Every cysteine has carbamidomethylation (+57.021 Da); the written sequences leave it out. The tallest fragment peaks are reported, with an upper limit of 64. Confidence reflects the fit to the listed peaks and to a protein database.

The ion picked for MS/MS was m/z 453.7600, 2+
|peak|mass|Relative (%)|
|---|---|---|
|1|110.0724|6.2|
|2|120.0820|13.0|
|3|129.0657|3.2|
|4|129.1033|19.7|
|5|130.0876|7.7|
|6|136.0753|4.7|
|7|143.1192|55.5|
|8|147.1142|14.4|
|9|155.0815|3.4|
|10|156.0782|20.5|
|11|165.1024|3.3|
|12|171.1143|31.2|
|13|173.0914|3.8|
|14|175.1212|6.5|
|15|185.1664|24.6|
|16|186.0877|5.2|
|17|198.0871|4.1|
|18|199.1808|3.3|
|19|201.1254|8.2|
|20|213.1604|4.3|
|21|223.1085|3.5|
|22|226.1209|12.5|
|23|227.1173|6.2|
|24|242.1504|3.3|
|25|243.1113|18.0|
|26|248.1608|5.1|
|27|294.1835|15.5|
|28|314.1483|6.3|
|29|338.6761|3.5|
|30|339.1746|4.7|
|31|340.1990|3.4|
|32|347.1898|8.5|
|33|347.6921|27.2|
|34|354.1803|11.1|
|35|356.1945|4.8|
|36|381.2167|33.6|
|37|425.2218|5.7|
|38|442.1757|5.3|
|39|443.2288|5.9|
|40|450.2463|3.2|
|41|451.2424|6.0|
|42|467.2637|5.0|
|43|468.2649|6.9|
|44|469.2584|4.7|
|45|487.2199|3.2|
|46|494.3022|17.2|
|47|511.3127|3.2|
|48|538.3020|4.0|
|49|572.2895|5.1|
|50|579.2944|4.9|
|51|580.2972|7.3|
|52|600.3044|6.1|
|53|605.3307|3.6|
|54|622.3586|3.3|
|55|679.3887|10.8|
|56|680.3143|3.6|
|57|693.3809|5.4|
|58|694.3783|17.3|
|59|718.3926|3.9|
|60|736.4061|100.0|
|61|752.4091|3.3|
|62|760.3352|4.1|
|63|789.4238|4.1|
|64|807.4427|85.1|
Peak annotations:
  120.0820 Imm-F
  129.0657 internal AG
  129.1033 y1-H2O
  130.0876 y1-NH3
  143.1192 a2
  147.1142 y1
  171.1143 b2
  186.0877 internal GQ
  201.1254 internal LS
  242.1504 internal QL
  243.1113 internal GGQ
  294.1835 y2
  314.1483 internal AGGQ
  340.1990 y6 2+
  356.1945 internal GGQL
  381.2167 y3
  494.3022 y4
  605.3307 y5-NH3
  622.3586 y5
  679.3887 y6
  718.3926 y7-H2O
  736.4061 y7
  807.4427 y8
Putative IDs: {"VAGGQLSFK": "99%"}
Mods: none; Theoretical neutral mass: 905.4971 Da; Intensity explained: 62%; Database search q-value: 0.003; Protein match: Ran GTPase-activating protein 1 (RANGAP1, P46060); Cleavage: one end was not made by the enzyme; Residues the ladder does not order: none

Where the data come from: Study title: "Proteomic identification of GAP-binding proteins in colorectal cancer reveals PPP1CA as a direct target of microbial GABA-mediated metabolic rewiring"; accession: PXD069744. The specimen is from Homo sapiens. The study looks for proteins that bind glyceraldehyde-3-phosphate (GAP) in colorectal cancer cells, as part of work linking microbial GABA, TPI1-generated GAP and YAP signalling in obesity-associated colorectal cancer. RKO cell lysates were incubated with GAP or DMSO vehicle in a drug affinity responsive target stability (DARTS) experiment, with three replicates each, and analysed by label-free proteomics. Conditions of this sample: strain: RKO; material: cell lysate; health: colorectal cancer; treatment: vehicle (DMSO). Protein digestion was performed with trypsin. MS/MS on Orbitrap Fusion Lumos, fragmentation by HCD.